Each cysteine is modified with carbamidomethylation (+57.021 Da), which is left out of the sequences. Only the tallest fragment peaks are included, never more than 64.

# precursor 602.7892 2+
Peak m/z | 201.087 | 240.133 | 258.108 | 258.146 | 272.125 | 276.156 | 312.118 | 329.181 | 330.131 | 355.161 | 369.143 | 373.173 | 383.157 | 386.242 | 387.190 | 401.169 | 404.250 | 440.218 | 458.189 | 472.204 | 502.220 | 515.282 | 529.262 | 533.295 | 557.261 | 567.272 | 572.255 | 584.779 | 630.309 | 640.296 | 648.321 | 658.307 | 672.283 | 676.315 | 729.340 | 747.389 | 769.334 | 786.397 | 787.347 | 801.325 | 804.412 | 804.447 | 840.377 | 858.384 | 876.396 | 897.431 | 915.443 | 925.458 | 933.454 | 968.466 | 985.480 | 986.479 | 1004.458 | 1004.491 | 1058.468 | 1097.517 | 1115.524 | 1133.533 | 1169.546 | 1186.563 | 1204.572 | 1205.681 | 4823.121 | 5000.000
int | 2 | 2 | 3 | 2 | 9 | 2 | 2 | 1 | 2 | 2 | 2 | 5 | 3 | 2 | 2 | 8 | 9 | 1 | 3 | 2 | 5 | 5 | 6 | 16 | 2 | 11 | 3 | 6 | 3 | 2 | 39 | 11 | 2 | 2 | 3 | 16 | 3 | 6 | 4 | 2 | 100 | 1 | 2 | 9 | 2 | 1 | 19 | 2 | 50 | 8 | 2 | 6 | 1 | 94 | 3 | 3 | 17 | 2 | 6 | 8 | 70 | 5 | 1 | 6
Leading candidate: AEAEGVDEKEK
How sure: 99%
Could also be: none close
PTMs: none
Molecular formula: C49H81N13O22
Precursor error: +1.6 ppm
Matched intensity: 83%
Backbone bonds with an ion: 10 of 10
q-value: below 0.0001
Ion assignments: 276.156 [y2]; 404.250 [y3]; 533.295 [y4]; 648.321 [y5]; 747.389 [y6]; 804.412 [y7]; 933.454 [y8]; 1004.491 [y9]; 1133.533 [y10]; 567.272 [y10++]; 201.087 [b2]; 272.125 [b3]; 401.169 [b4]; 458.189 [b5]; 557.261 [b6]; 672.283 [b7]; 801.325 [b8]; 1058.468 [b10]; 258.146 [y2-H2O]; 386.242 [y3-H2O]; 515.282 [y4-H2O]; 630.309 [y5-H2O]; 786.397 [y7-H2O]; 915.443 [y8-H2O]; 986.479 [y9-H2O]; 1115.524 [y10-H2O]; 383.157 [b4-H2O]; 373.173 [a4]; 529.262 [a6]; 1204.572 [prec]; 258.108 [int. AEG]; 312.118 [int. EAE-H2O]; 330.131 [int. EAE]; 387.190 [int. EKE]

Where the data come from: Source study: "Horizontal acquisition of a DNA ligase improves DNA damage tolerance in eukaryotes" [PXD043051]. This sample is of Adineta vaga origin. Sample details: material: whole animal soluble protein extract. Proteolysis: trypsin. For these measurements the instrument was timsTOF Pro.